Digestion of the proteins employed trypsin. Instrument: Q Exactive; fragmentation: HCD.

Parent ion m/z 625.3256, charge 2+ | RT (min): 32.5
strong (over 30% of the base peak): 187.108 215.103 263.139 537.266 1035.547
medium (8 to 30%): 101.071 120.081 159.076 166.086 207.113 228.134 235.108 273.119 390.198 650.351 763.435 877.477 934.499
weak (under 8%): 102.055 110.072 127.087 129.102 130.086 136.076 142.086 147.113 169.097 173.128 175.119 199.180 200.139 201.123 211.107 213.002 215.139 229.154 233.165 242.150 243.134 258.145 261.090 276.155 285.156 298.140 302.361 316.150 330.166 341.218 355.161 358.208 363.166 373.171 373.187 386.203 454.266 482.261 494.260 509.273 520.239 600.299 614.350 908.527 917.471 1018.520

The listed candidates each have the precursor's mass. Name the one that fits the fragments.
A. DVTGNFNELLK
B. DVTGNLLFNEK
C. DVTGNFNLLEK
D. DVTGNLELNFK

The answer is B. b and y ions matched: 8 for A, 13 for B, 9 for C and 10 for D.

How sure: 0.99
Fragment matches: 147.113 y1, 276.155 y2, 390.198 y3, 537.266 y4, 650.351 y5, 763.435 y6, 877.477 y7, 934.499 y8, 1035.547 y9, 215.103 b2, 316.150 b3, 373.171 b4, 600.299 b6, 129.102 y1-H2O, 130.086 y1-NH3, 258.145 y2-H2O, 520.239 y4-NH3, 917.471 y8-NH3, 1018.520 y9-NH3, 509.273 y9-H2O++, 298.140 b3-H2O, 355.161 b4-H2O, 187.108 a2, 159.076 int(TG), 173.128 int(VT-CO), 200.139 int(NL-CO), 201.123 int(VT), 228.134 int(NL), 273.119 int(TGN), 285.156 int(GNL), 341.218 int(NLL), 386.203 int(TGNL), 102.055 E immonium, 120.081 F immonium